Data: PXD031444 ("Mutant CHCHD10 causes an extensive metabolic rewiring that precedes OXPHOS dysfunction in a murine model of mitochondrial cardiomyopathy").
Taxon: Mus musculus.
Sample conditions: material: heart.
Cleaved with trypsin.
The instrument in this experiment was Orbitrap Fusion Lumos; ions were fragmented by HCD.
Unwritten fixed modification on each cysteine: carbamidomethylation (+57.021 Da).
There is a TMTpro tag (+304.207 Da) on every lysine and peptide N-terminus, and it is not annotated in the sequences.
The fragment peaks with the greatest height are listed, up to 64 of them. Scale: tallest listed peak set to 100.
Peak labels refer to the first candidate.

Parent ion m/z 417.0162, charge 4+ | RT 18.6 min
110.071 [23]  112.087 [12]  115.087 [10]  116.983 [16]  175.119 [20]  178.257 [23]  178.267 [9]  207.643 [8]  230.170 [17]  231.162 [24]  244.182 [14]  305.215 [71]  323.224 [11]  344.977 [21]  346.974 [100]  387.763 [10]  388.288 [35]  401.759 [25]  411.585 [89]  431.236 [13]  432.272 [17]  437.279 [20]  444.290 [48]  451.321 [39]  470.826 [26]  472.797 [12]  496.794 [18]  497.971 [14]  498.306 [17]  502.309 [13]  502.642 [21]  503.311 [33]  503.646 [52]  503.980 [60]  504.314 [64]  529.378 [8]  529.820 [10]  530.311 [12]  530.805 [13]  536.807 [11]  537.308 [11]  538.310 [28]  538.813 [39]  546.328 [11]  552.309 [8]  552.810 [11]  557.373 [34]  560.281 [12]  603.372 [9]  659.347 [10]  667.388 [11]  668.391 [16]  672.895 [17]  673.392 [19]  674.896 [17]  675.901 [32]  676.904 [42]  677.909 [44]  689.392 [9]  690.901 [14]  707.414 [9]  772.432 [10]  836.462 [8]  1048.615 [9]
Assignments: 305.215 [whole tag], 451.321 [y1], 557.373 [b2-NH3], 401.759 [b4++], 231.162 [b1++], 437.279 [b5++], 496.794 [y6++], 432.272 [y5++], 472.797 [b6++], 112.087 [R-NH3 immonium], 546.328 [y7++], 529.820 [b7++]
Candidates, best first:
1. RIVEAANRK (90%)
PTMs: only the fixed ones | Elemental formula: C60[13C]14H131N19[15N]4O19 | Theoretical neutral mass: 1664.0343 Da | Precursor mass error: +0.9 ppm | Bond coverage: 8 of 8 | Source protein: NADH dehydrogenase [ubiquinone] 1 alpha subcomplex assembly factor 2 (Ndufaf2, Q59J78) | Location: 50-58 | Protein's organism: Mus musculus | Residues the ladder does not order: none